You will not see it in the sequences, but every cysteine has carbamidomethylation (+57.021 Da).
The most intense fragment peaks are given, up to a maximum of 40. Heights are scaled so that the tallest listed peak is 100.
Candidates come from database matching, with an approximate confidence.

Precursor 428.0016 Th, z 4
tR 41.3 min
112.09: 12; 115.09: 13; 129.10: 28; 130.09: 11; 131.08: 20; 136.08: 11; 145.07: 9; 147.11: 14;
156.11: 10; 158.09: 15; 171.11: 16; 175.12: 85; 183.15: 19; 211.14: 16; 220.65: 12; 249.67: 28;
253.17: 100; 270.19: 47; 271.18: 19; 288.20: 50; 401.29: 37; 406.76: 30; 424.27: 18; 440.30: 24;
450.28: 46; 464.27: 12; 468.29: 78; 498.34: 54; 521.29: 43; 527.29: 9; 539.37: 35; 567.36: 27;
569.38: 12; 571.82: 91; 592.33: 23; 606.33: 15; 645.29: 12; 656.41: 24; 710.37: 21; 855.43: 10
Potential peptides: {"LRPTVTNDRSAPIIR": "fair, 80%", "LRPTVTNDRSAPLIR": "speculative, 20%"}
Precursor neutral mass: 1707.977 Da
Labelled peaks for the leading candidate:
175.12 → y1
288.20 → y2
401.29 → y3
498.34 → y4
249.67 → y4²⁺
569.38 → y5
656.41 → y6
406.76 → y7²⁺
464.27 → y8²⁺
521.29 → y9²⁺
571.82 → y10²⁺
270.19 → b2
468.29 → b4
567.36 → b5
527.29 → b9²⁺
606.33 → b11²⁺
158.09 → y1-NH3
271.18 → y2-NH3
253.17 → b2-NH3
450.28 → b4-H2O
440.30 → a4
539.37 → a5
183.15 → int PI-CO
211.14 → int PI
112.09 → imm. R-NH3

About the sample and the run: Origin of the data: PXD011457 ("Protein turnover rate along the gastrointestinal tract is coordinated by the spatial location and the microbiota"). Sampled organism(s): Mus musculus. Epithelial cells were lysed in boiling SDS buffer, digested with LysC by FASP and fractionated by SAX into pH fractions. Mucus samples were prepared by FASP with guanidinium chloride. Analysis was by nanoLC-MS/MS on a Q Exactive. Sample conditions: fraction: SAX fraction pH 11. These are HCD spectra.